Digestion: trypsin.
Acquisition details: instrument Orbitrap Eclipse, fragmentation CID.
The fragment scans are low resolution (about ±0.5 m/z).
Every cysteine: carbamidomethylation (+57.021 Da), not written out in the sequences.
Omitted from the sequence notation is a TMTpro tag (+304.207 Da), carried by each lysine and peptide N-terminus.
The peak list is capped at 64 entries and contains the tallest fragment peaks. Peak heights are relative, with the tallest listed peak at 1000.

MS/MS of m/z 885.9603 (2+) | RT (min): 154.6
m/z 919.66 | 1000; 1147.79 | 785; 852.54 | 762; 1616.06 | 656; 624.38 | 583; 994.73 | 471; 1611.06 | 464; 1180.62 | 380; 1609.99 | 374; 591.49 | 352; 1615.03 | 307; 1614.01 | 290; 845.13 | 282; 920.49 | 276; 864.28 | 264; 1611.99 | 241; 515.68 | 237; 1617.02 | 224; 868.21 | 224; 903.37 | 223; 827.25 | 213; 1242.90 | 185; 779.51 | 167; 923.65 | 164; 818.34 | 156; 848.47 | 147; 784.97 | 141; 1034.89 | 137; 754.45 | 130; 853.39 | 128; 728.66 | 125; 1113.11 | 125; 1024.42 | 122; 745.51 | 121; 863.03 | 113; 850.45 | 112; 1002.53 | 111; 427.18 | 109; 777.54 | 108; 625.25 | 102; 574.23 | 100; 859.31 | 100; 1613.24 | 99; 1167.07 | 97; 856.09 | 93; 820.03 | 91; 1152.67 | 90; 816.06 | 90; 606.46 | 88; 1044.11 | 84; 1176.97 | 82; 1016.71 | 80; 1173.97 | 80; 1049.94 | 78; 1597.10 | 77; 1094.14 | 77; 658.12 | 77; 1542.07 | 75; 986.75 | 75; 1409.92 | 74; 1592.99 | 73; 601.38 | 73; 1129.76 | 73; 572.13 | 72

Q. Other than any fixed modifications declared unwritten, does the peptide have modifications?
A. No modification to report.

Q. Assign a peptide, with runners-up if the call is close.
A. GFDLDAAWPTFAR
P(correct): 99%

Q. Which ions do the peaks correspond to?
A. 919.66 [y(8)], 1147.79 [y(10)], 852.54 [b(5)], 624.38 [b(3)], 994.73 [b(7)], 1180.62 [b(8)], 591.49 [y(5)], 920.49 [y(8) 13C], 923.65 [b(6)], 848.47 [y(7)], 1034.89 [y(9)], 853.39 [b(5) 13C], 777.54 [y(6)], 625.25 [b(3) 13C], 606.46 [b(3)-H2O], 1016.71 [y(9)-H2O], 1597.10 [b(12)], 1409.92 [y(12)], 1129.76 [y(10)-H2O]